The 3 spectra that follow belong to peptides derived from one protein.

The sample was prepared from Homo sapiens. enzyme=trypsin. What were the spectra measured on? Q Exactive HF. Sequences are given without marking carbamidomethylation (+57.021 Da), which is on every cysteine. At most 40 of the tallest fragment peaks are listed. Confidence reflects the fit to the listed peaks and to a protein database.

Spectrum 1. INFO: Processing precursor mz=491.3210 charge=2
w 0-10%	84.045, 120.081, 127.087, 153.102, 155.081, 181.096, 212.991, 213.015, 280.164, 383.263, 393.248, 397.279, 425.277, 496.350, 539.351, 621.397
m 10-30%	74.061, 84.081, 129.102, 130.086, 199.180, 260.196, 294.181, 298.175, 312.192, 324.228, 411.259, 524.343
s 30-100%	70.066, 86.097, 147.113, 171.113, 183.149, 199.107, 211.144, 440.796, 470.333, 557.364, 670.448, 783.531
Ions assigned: 147.11: y1+ +K; 260.20: y2+ +I; 470.33: y4+ +PL; 557.36: y5+ +S; 670.45: y6+ +I; 783.53: y7+ +L; 440.80: y8++ +P; 199.11: b2+ +TP; 312.19: b3+ +L; 425.28: b4+ +I; 129.10: y1-H2O+; 130.09: y1-NH3+; 539.35: y5-H2O+; 383.26: y7-H2O++; 181.10: b2-H2O+; 294.18: b3-H2O+; 74.06: a1+; 171.11: a2+; 397.28: a4+; 183.15: internal-PL-CO; 211.14: internal-PL; 280.16: internal-ISP-H2O; 298.18: internal-ISP; 324.23: internal-PLI; 411.26: internal-PLIS; 621.40: internal-PLISPL; 70.07: imm(P); 84.08: imm(K-NH3); 86.10: imm(L/I)
Rank 1: TPLISPLIK
ID confidence: almost certain

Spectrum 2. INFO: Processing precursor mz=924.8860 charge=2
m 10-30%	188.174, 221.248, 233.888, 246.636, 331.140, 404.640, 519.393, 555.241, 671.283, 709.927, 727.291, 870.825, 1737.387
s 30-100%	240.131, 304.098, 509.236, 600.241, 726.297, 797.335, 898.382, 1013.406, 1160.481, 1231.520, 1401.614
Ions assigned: 555.24: y4+; 726.30: y6+ +GN; 797.34: y7+ +A; 898.38: y8+ +T; 1013.41: y9+ +D; 1160.48: y10+ +F; 1231.52: y11+ +A; 1401.61: y12+ +K[+42.0106]; 600.24: b5-H2O+; 671.28: b6-H2O+; 331.14: internal-CK[+42.0106]
Rank 1: EGTCK[+42.0106]AFDTAGNGYCR
ID confidence: almost certain

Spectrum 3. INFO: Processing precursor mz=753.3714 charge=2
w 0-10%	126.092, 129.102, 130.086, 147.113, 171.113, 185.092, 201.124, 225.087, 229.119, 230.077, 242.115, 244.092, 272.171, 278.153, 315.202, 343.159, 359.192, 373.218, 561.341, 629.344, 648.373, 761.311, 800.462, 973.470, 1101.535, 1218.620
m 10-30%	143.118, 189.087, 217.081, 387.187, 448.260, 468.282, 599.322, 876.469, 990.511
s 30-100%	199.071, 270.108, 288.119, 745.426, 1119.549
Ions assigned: 147.11: y1+ +K; 278.15: y2+ +M; 448.26: y3+ +K[+42.0106]; 561.34: y4+ +L; 648.37: y5+ +S; 745.43: y6+ +P; 373.22: y6++; 876.47: y7+ +M; 990.51: y8+ +N; 1119.55: y9+ +E; 1218.62: y10+ +V; 217.08: b2+ +DT; 288.12: b3+ +A; 387.19: b4+ +V; 761.31: b7+ +ENM; 129.10: y1-H2O+; 130.09: y1-NH3+; 1101.54: y9-H2O+; 199.07: b2-H2O+; 270.11: b3-H2O+; 189.09: a2+; 359.19: a4+; 171.11: internal-AV; 185.09: internal-PS; 201.12: internal-SL; 229.12: internal-VE; 244.09: internal-EN; 343.16: internal-VEN; 468.28: internal-PSLK[+42.0106]; 599.32: internal-PSLK[+42.0106]M; 126.09: imm(K(ac)-NH3); 143.12: imm(K(ac))
Rank 1: DTAVENMPSLK[+42.0106]MK
ID confidence: almost certain

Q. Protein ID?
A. Fatty acid synthase (FASN, P49327).